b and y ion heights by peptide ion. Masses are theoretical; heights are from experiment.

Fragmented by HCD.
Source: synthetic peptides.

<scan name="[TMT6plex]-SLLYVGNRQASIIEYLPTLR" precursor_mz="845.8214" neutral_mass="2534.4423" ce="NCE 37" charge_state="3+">
<peaks>
<pt mz="175.119" intensity="55" annotation="y1"/>
<pt mz="288.203" intensity="7" annotation="y2"/>
<pt mz="317.202" intensity="27" annotation="b1"/>
<pt mz="430.286" intensity="26" annotation="b2"/>
<pt mz="486.303" intensity="32" annotation="y4"/>
<pt mz="543.370" intensity="42" annotation="b3"/>
<pt mz="566.837" intensity="21" annotation="b8(2+)"/>
<pt mz="599.388" intensity="10" annotation="y5"/>
<pt mz="630.867" intensity="5" annotation="b9(2+)"/>
<pt mz="666.385" intensity="7" annotation="b10(2+)"/>
<pt mz="706.434" intensity="46" annotation="b4"/>
<pt mz="709.901" intensity="19" annotation="b11(2+)"/>
<pt mz="762.451" intensity="33" annotation="y6"/>
<pt mz="766.443" intensity="33" annotation="b12(2+)"/>
<pt mz="780.449" intensity="7" annotation="y13(2+)"/>
<pt mz="805.502" intensity="29" annotation="b5"/>
<pt mz="822.985" intensity="30" annotation="b13(2+)"/>
<pt mz="837.470" intensity="6" annotation="y14(2+)"/>
<pt mz="862.524" intensity="11" annotation="b6"/>
<pt mz="865.981" intensity="11" annotation="y15(2+)"/>
<pt mz="887.507" intensity="100" annotation="b14(2+)"/>
<pt mz="891.493" intensity="19" annotation="y7"/>
<pt mz="915.515" intensity="9" annotation="y16(2+)"/>
<pt mz="969.038" intensity="38" annotation="b15(2+)"/>
<pt mz="976.567" intensity="6" annotation="b7"/>
<pt mz="997.047" intensity="15" annotation="y17(2+)"/>
<pt mz="1004.578" intensity="29" annotation="y8"/>
<pt mz="1025.580" intensity="20" annotation="b16(2+)"/>
<pt mz="1053.589" intensity="9" annotation="y18(2+)"/>
<pt mz="1110.131" intensity="8" annotation="y19(2+)"/>
<pt mz="1117.662" intensity="9" annotation="y9"/>
<pt mz="1181.173" intensity="10" annotation="b19(2+)"/>
<pt mz="1204.694" intensity="15" annotation="y10"/>
<pt mz="1275.731" intensity="11" annotation="y11"/>
<pt mz="1403.789" intensity="9" annotation="y12"/>
</peaks>
</scan>

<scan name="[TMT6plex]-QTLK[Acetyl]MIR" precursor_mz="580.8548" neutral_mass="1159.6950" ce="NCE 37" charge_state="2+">
<peaks>
<pt mz="175.119" intensity="100" annotation="y1"/>
<pt mz="288.203" intensity="20" annotation="y2"/>
<pt mz="358.229" intensity="28" annotation="b1"/>
<pt mz="371.737" intensity="26" annotation="b4(2+)"/>
<pt mz="419.243" intensity="8" annotation="y3"/>
<pt mz="459.276" intensity="19" annotation="b2"/>
<pt mz="572.361" intensity="45" annotation="b3"/>
<pt mz="702.433" intensity="10" annotation="y5"/>
<pt mz="742.466" intensity="70" annotation="b4"/>
<pt mz="803.481" intensity="35" annotation="y6"/>
<pt mz="873.507" intensity="47" annotation="b5"/>
<pt mz="986.591" intensity="16" annotation="b6"/>
</peaks>
</scan>

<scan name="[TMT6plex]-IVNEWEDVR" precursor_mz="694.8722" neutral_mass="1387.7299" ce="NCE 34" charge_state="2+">
<peaks>
<pt mz="175.119" intensity="11" annotation="y1"/>
<pt mz="274.187" intensity="100" annotation="y2"/>
<pt mz="343.254" intensity="14" annotation="b1"/>
<pt mz="389.214" intensity="4" annotation="y3"/>
<pt mz="442.323" intensity="7" annotation="b2"/>
<pt mz="556.366" intensity="4" annotation="b3"/>
<pt mz="685.408" intensity="13" annotation="b4"/>
<pt mz="704.336" intensity="5" annotation="y5"/>
<pt mz="871.488" intensity="4" annotation="b5"/>
<pt mz="947.422" intensity="3" annotation="y7"/>
<pt mz="1000.530" intensity="4" annotation="b6"/>
<pt mz="1046.490" intensity="7" annotation="y8"/>
<pt mz="1115.557" intensity="39" annotation="b7"/>
<pt mz="1214.625" intensity="2" annotation="b8"/>
</peaks>
</scan>

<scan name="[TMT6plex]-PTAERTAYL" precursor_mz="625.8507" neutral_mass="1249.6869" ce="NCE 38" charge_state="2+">
<peaks>
<pt mz="132.102" intensity="40" annotation="y1"/>
<pt mz="295.165" intensity="97" annotation="y2"/>
<pt mz="392.729" intensity="99" annotation="b5(2+)"/>
<pt mz="428.271" intensity="39" annotation="b2"/>
<pt mz="443.253" intensity="48" annotation="b6(2+)"/>
<pt mz="478.772" intensity="69" annotation="b7(2+)"/>
<pt mz="499.308" intensity="61" annotation="b3"/>
<pt mz="560.303" intensity="88" annotation="b8(2+)"/>
<pt mz="623.351" intensity="99" annotation="y5"/>
<pt mz="628.350" intensity="100" annotation="b4"/>
<pt mz="752.394" intensity="16" annotation="y6"/>
<pt mz="823.431" intensity="40" annotation="y7"/>
<pt mz="924.479" intensity="55" annotation="y8"/>
<pt mz="956.536" intensity="15" annotation="b7"/>
</peaks>
</scan>

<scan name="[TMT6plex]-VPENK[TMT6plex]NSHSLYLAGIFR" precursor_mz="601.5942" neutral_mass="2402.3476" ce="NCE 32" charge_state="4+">
<peaks>
<pt mz="175.119" intensity="25" annotation="y1"/>
<pt mz="322.187" intensity="4" annotation="y2"/>
<pt mz="329.239" intensity="36" annotation="b1"/>
<pt mz="435.271" intensity="4" annotation="y3"/>
<pt mz="455.594" intensity="28" annotation="b8(3+)"/>
<pt mz="484.605" intensity="76" annotation="b9(3+)"/>
<pt mz="492.293" intensity="32" annotation="y4"/>
<pt mz="513.821" intensity="23" annotation="b5(2+)"/>
<pt mz="522.300" intensity="15" annotation="b10(3+)"/>
<pt mz="555.334" intensity="11" annotation="b3"/>
<pt mz="563.330" intensity="67" annotation="y5"/>
<pt mz="570.843" intensity="38" annotation="b6(2+)"/>
<pt mz="576.654" intensity="9" annotation="b11(3+)"/>
<pt mz="614.359" intensity="100" annotation="b7(2+)"/>
<pt mz="632.346" intensity="8" annotation="y11(2+)"/>
<pt mz="657.035" intensity="7" annotation="b14(3+)"/>
<pt mz="676.414" intensity="56" annotation="y6"/>
<pt mz="682.888" intensity="13" annotation="b8(2+)"/>
<pt mz="692.379" intensity="5" annotation="y16(3+)"/>
<pt mz="726.404" intensity="10" annotation="b9(2+)"/>
<pt mz="782.946" intensity="4" annotation="b10(2+)"/>
<pt mz="839.477" intensity="66" annotation="y7"/>
<pt mz="864.478" intensity="4" annotation="b11(2+)"/>
<pt mz="952.561" intensity="28" annotation="y8"/>
<pt mz="1039.594" intensity="38" annotation="y9"/>
<pt mz="1041.591" intensity="6" annotation="b15(2+)"/>
<pt mz="1176.652" intensity="3" annotation="y10"/>
</peaks>
</scan>

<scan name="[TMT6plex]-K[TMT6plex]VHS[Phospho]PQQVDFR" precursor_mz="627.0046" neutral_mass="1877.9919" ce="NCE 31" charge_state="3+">
<peaks>
<pt mz="175.119" intensity="20" annotation="y1"/>
<pt mz="294.218" intensity="5" annotation="b1(2+)"/>
<pt mz="322.187" intensity="100" annotation="y2"/>
<pt mz="343.752" intensity="6" annotation="b2(2+)"/>
<pt mz="412.281" intensity="14" annotation="b3(2+)"/>
<pt mz="437.214" intensity="2" annotation="y3"/>
<pt mz="445.230" intensity="1" annotation="y7(2+)"/>
<pt mz="536.283" intensity="2" annotation="y4"/>
<pt mz="587.428" intensity="5" annotation="b1"/>
<pt mz="664.341" intensity="3" annotation="y5"/>
<pt mz="672.365" intensity="3" annotation="b7(2+)"/>
<pt mz="686.497" intensity="4" annotation="b2"/>
<pt mz="779.413" intensity="8" annotation="b9(2+)"/>
<pt mz="889.453" intensity="21" annotation="y7"/>
</peaks>
</scan>

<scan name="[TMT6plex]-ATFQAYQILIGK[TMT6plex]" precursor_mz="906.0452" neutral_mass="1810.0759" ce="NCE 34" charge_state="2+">
<peaks>
<pt mz="301.207" intensity="38" annotation="b1"/>
<pt mz="376.276" intensity="38" annotation="y1"/>
<pt mz="402.255" intensity="28" annotation="b2"/>
<pt mz="433.297" intensity="100" annotation="y2"/>
<pt mz="546.381" intensity="47" annotation="y3"/>
<pt mz="549.323" intensity="24" annotation="b3"/>
<pt mz="659.465" intensity="49" annotation="y4"/>
<pt mz="677.382" intensity="40" annotation="b4"/>
<pt mz="748.419" intensity="48" annotation="b5"/>
<pt mz="772.549" intensity="16" annotation="y5"/>
<pt mz="900.608" intensity="22" annotation="y6"/>
<pt mz="911.482" intensity="30" annotation="b6"/>
<pt mz="1039.541" intensity="42" annotation="b7"/>
<pt mz="1063.671" intensity="18" annotation="y7"/>
<pt mz="1134.708" intensity="22" annotation="y8"/>
<pt mz="1152.625" intensity="29" annotation="b8"/>
<pt mz="1262.767" intensity="12" annotation="y9"/>
<pt mz="1265.709" intensity="27" annotation="b9"/>
<pt mz="1378.793" intensity="9" annotation="b10"/>
<pt mz="1409.835" intensity="9" annotation="y10"/>
<pt mz="1510.883" intensity="9" annotation="y11"/>
</peaks>
</scan>

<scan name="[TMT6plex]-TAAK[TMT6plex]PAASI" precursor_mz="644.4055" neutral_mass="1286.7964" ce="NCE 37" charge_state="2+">
<peaks>
<pt mz="132.102" intensity="2" annotation="y1"/>
<pt mz="219.134" intensity="6" annotation="y2"/>
<pt mz="290.171" intensity="3" annotation="y3"/>
<pt mz="331.218" intensity="40" annotation="b1"/>
<pt mz="402.255" intensity="26" annotation="b2"/>
<pt mz="415.779" intensity="100" annotation="b4(2+)"/>
<pt mz="458.261" intensity="26" annotation="y5"/>
<pt mz="464.305" intensity="7" annotation="b5(2+)"/>
<pt mz="473.292" intensity="31" annotation="b3"/>
<pt mz="499.824" intensity="74" annotation="b6(2+)"/>
<pt mz="535.342" intensity="85" annotation="b7(2+)"/>
<pt mz="578.858" intensity="56" annotation="b8(2+)"/>
<pt mz="815.519" intensity="12" annotation="y6"/>
<pt mz="830.550" intensity="13" annotation="b4"/>
<pt mz="886.556" intensity="10" annotation="y7"/>
<pt mz="957.593" intensity="15" annotation="y8"/>
</peaks>
</scan>